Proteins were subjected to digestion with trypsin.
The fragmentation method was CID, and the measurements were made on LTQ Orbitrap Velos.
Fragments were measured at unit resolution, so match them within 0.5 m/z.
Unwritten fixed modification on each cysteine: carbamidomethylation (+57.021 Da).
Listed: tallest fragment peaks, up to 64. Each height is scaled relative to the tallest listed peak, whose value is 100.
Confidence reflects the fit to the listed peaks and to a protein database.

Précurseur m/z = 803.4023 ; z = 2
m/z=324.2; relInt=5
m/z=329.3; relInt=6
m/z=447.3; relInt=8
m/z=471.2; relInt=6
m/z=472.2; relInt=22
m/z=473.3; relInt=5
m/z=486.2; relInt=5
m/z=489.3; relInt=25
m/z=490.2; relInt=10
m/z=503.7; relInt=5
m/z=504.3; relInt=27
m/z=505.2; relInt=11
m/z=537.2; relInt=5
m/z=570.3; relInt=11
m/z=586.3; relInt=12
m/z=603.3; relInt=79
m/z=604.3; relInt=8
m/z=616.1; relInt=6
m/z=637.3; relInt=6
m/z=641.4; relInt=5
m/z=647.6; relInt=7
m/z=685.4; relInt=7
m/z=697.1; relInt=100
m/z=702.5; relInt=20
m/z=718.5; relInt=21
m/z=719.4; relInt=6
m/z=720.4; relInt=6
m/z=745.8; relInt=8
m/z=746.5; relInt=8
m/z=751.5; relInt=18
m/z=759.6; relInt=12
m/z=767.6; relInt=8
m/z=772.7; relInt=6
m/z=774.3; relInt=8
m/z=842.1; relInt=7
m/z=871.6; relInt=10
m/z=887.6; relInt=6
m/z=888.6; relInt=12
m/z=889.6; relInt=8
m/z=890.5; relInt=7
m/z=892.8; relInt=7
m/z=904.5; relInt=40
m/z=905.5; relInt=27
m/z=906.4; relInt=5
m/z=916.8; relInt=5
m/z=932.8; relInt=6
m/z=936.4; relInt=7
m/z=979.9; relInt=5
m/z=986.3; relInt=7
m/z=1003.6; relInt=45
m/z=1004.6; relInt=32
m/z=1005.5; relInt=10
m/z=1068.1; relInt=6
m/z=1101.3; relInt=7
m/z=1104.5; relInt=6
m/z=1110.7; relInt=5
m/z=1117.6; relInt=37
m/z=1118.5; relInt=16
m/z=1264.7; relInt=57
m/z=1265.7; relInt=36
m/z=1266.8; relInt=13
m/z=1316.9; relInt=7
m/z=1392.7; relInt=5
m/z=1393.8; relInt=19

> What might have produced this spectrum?
NVKFNVWDVGGQDK
Estimated confidence: 0.99
Lower-ranked matches: none in contention

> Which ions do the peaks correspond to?
324.2 is b3-H2O | 447.3 is y4 | 471.2 is b4-H2O | 472.2 is b4-NH3 | 473.3 is b4-NH3 isotope | 486.2 is y5-H2O | 489.3 is b4 | 490.2 is b4 isotope | 504.3 is y5 | 505.2 is y5 isotope | 586.3 is b5-NH3 or y6-NH3 | 603.3 is y6 | 604.3 is y6 isotope | 685.4 is b6-NH3 | 697.1 is y12 2+ | 702.5 is b6 | 718.5 is y7 | 719.4 is y7 isotope | 746.5 is y13 2+ | 888.6 is b7 | 889.6 is b7 isotope | 904.5 is y8 | 905.5 is y8 isotope | 1003.6 is y9 | 1004.6 is y9 isotope | 1117.6 is y10 | 1118.5 is y10 isotope | 1264.7 is y11 | 1265.7 is y11 isotope | 1392.7 is y12

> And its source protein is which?
ADP-ribosylation factor 6 (ARF6, Q007T5), residues 56 to 69.

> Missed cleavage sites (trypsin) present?
n = 1; after K3.